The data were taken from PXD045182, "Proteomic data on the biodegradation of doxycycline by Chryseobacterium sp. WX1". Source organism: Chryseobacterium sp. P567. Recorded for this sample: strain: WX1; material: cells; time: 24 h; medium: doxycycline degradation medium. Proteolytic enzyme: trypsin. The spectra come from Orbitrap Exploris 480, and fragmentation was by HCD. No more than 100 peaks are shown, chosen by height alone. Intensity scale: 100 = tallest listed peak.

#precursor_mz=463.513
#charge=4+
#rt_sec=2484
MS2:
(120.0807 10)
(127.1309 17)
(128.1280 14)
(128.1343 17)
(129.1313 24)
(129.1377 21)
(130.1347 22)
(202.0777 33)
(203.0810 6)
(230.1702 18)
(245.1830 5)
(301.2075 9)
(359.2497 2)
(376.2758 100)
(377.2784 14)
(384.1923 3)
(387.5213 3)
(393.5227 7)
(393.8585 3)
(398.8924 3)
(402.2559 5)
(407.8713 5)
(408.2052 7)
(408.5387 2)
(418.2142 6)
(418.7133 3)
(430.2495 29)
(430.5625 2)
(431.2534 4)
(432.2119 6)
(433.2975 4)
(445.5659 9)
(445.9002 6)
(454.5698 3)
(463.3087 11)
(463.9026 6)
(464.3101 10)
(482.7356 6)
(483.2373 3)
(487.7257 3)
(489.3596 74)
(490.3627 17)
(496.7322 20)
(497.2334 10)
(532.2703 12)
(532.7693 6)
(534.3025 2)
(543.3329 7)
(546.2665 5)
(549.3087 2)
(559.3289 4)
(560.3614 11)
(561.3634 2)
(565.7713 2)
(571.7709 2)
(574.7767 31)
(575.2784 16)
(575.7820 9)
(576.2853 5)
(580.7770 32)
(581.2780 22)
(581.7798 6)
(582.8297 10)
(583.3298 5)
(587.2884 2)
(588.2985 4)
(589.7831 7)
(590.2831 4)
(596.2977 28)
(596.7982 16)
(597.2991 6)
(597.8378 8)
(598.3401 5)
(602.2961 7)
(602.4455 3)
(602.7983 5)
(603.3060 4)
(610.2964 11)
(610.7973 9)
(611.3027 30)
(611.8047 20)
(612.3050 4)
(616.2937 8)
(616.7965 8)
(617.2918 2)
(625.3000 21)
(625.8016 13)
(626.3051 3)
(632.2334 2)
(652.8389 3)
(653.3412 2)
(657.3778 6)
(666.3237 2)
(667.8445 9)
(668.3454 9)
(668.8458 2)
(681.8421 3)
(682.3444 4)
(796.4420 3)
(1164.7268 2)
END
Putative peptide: (tmt)-AEINPAEVSAILK(tmt) and a calcium ion in place of two protons (+37.947 Da), position not fixed by the fragments, 0.90
Peak assignments: [(127.1309, "tag reporter"), (128.1280, "tag reporter"), (128.1343, "tag reporter"), (129.1313, "tag reporter"), (129.1377, "tag reporter"), (130.1347, "tag reporter"), (230.1702, "cleaved tag"), (245.1830, "y2 2+"), (301.2075, "b1"), (359.2497, "y1-NH3"), (376.2758, "y1"), (377.2784, "y1 isotope"), (402.2559, "a2"), (430.2495, "b2"), (431.2534, "b2 isotope"), (489.3596, "y2"), (490.3627, "y2 isotope"), (543.3329, "b3"), (549.3087, "y8 2+"), (597.8378, "y9 2+"), (598.3401, "y9 2+ isotope"), (602.4455, "y3"), (657.3778, "b4")]